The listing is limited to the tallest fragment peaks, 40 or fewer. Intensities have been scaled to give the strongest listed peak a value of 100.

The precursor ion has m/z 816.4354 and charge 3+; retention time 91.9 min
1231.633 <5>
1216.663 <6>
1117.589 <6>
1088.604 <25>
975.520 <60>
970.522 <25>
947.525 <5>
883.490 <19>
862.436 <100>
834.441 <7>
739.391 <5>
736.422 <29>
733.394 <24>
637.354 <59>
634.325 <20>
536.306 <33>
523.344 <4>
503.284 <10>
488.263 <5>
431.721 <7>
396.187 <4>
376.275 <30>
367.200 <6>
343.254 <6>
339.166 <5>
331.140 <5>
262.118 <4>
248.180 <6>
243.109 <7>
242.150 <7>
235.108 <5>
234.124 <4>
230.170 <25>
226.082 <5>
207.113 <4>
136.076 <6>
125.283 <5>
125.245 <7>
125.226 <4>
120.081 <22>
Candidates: {"[+229.1629]-LC[+57.0215]MVEILQNFSFVTC[+57.0215]K[+229.1629]": "high"}
Modified residues: a TMT 6/10/11-plex tag on the N-terminus, carbamidomethylation on C2, carbamidomethylation on C15 and a TMT 6/10/11-plex tag on K16
Molecular formula: C104[13C]8H181N23[15N]2O29S3
Mass error: +0.6 ppm
Explained intensity: 88%
Bond coverage: 15 of 15
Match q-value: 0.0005
Protein match: Cytochrome P450 3A30-like (LOC115551868, A0A8C5FTJ2)
Order not shown by the fragments: none
Ions assigned: {"immonium F": 120.081, "int(FS-CO)": 207.113, "intact tag": 230.170, "int(NF-CO)": 234.124, "int(FS)": 235.108, "int(LQ)": 242.150, "int(QN)": 243.109, "int(NF)": 262.118, "b1": 343.254, "y1": 376.275, "b2": 503.284, "y2": 536.306, "b3": 634.325, "y3": 637.354, "b4": 733.394, "y4": 736.422, "a5": 834.441, "b5": 862.436, "y5": 883.490, "a6": 947.525, "y6": 970.522, "b6": 975.520, "b7": 1088.604, "y7": 1117.589, "b8": 1216.663, "y8": 1231.633}

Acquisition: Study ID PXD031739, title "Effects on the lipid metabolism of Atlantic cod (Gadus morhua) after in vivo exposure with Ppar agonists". The biological source of the sample is Gadus morhua. Experimental condition: material: liver. The peptides come from proteins digested with trypsin. Precursors were fragmented using HCD; instrument: Q Exactive.